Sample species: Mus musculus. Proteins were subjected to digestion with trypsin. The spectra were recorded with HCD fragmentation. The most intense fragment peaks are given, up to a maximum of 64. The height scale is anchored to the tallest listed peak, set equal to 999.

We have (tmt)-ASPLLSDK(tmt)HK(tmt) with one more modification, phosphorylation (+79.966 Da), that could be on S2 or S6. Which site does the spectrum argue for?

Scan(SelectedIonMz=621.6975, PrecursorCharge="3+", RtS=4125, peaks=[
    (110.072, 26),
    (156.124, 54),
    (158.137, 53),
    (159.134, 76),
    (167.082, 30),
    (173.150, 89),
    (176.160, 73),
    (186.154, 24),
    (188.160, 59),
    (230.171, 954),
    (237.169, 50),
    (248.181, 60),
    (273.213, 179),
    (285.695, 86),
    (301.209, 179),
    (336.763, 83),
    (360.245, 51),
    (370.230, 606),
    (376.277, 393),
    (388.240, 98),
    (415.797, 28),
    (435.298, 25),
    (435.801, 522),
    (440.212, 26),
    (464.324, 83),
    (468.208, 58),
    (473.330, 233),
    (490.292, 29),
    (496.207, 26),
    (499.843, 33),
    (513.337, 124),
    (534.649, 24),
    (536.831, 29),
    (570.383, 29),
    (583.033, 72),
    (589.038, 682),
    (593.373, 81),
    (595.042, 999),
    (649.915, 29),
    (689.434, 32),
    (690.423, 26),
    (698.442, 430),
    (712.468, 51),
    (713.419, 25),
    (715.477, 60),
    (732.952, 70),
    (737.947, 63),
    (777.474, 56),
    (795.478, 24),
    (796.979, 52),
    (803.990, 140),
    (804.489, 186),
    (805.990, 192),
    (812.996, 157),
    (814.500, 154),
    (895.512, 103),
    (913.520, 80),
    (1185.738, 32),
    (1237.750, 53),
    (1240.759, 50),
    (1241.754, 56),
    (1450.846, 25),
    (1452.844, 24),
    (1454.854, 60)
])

Modification site S2, peptide (tmt)-AS(ph)PLLSDK(tmt)HK(tmt). Localization to S2 is in line with b2 at 468.208, y6 2+ at 593.373 and y8 2+ at 698.442; localization to S6 is not.

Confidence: 99%
Fragment assignments:
mz,ion
376.277,y1
513.337,y2
435.801,y3 2+
536.831,y5 2+
1185.738,y6
593.373,y6 2+
649.915,y7 2+
698.442,y8 2+
301.209,b1
468.208,b2
689.434,y8-H2O 2+
732.952,y9-H3PO4 2+
370.230,b2-H3PO4
895.512,b7-H3PO4
273.213,a1
440.212,a2
589.038,precursor-H3PO4 3+
110.072,imm H
230.171,cleaved tag